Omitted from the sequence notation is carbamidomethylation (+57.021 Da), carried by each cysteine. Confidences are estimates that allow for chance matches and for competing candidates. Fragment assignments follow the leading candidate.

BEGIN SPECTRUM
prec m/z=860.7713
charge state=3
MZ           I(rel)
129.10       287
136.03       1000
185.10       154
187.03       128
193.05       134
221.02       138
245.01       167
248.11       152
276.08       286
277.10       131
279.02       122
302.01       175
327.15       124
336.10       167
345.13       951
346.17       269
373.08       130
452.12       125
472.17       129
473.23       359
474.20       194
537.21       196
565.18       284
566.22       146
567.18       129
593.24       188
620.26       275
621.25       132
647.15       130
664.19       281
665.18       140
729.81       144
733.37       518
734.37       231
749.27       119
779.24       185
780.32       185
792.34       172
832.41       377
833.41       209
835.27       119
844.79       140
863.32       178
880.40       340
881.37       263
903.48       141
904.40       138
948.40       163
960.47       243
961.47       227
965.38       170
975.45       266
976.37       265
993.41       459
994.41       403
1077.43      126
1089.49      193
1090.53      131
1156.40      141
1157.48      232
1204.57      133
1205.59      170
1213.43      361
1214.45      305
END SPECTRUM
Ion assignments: 248.11: y2 +TK; 345.13: y3 +P; 473.23: y4 +K; 620.26: y5 +F; 733.37: y6 +L; 832.41: y7 +V; 903.48: y8 +A; 960.47: y9 +G; 1089.49: y10 +E; 1204.57: y11 +D; 1077.43: y19++; 185.10: b2 +LA; 565.18: b5 +ENH; 664.19: b6 +V; 779.24: b7 +D; 880.40: b8 +T; 993.41: b9 +L; 1156.40: b10 +Y; 1213.43: b11 +G; 327.15: y3-H2O; 863.32: b8-NH3; 975.45: b9-H2O; 537.21: a5; 965.38: a9; 136.03: immonium Y; 621.25: y5 isotope; 665.18: b6 isotope; 734.37: y6 isotope; 833.41: y7 isotope; 1090.53: y10 isotope; 1214.45: b11 isotope
Proposed peptides:
* LAENHVDTLYGYDEGAVLFKPTK, 99%
PTMs: none | Error: +0.5 ppm | Matched intensity: 60% | Bonds covered: 19 of 22 | From protein: Phosphoribosyl-AMP cyclohydrolase (Tery_2918, Q110I9) | Residues: 57-79 | Organism: Trichodesmium erythraeum | Neutral mass: 2579.292 Da | Order not shown by the fragments: L1-A2, E3-N4, T22-K23

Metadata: organism=Trichodesmium erythraeum IMS101. The sample: strain: IMS101. Enzymatic digestion was performed using trypsin. Data acquired on Orbitrap Fusion. Fragment m/z values are accurate only to about 0.5.